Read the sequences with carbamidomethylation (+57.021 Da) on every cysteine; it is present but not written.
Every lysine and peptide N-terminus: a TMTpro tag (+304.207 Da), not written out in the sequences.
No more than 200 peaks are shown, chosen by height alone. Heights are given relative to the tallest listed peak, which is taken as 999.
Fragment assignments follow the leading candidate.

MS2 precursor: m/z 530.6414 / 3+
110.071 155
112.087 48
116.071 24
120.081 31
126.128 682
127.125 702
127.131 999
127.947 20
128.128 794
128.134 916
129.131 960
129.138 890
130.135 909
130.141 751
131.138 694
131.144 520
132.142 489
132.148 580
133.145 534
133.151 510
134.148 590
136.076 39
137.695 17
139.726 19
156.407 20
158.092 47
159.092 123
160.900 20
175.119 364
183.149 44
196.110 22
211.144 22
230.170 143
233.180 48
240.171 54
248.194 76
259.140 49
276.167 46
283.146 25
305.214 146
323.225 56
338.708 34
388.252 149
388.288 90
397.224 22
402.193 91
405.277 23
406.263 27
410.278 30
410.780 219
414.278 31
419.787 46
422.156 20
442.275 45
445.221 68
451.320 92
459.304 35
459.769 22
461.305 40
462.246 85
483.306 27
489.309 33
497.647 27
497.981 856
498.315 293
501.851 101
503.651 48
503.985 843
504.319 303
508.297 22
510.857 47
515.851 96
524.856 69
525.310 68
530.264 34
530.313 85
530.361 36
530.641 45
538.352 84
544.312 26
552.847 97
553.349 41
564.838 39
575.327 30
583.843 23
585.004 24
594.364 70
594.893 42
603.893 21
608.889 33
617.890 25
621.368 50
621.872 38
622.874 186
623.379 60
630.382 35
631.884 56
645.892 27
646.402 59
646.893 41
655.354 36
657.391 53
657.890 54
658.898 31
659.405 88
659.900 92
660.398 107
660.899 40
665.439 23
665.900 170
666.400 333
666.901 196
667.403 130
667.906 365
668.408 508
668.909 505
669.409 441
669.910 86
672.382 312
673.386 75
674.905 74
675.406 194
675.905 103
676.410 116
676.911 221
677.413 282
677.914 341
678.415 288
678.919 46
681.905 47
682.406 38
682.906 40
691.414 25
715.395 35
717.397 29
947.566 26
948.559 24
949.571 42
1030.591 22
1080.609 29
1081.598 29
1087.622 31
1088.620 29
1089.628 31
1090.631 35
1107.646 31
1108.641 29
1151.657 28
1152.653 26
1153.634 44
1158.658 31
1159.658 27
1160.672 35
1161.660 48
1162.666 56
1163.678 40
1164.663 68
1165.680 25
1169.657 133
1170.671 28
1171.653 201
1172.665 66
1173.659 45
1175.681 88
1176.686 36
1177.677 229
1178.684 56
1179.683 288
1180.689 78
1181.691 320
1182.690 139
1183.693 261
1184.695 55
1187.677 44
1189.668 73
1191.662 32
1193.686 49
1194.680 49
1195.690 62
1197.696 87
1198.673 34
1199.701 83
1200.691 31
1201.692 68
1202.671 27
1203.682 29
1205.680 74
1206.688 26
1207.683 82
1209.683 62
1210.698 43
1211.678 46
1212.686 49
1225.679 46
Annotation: R-17 immonium (112.09), tag reporter (126.13), tag reporter (127.13), tag reporter (127.13), tag reporter (128.13), tag reporter (128.13), tag reporter (129.13), tag reporter (129.14), tag reporter (130.14), tag reporter (130.14), tag reporter (131.14), tag reporter (131.14), tag reporter (132.14), tag reporter (132.15), tag reporter (133.15), tag reporter (133.15), tag reporter (134.15), y1-17 (158.09), W immonium (159.09), y1 (175.12), y2-17 (259.14), y2 (276.17), intact tag (305.21), int PIW (397.22), b2-98^2+ (410.78), y3-17 (445.22), b3-98^2+ (459.30), b2^2+ (459.77), y3 (462.25), p-98^3+ (497.98), p-98^3+ iso1 (498.32), b3^2+ (508.30), b4-98^2+ (515.85), p^3+ (530.64), y6^2+ (552.85), y6^2+ iso1 (553.35), b4^2+ (564.84), y4 (575.33), b5-98^2+ (608.89), y5-17 (655.35), y5 (672.38), y5 iso1 (673.39)
First choice: T[+79.9663]KPIWTR
Estimated confidence: almost certain
PTMs: phosphorylation on T1 | Calculated mass: 1588.8988 Da | Precursor error: +2.3 ppm | Backbone bonds with an ion: 6 of 6 | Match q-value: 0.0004

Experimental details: Sample: Homo sapiens. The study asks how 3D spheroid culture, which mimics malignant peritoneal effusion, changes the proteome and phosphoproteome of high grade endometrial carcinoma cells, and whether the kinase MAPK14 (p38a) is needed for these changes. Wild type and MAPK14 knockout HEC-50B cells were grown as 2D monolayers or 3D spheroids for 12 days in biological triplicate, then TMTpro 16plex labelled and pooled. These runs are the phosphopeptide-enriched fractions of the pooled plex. Experimental condition: strain: HEC-50B; material: cells; time: 12 days culture; extract: phosphopeptides (Fe-NTA enrichment); mixed conditions: wild type and MAPK14 knockout, 2D monolayer and 3D spheroid; fraction: 2. Digestion protease: trypsin. Setup: Orbitrap Exploris 480, HCD.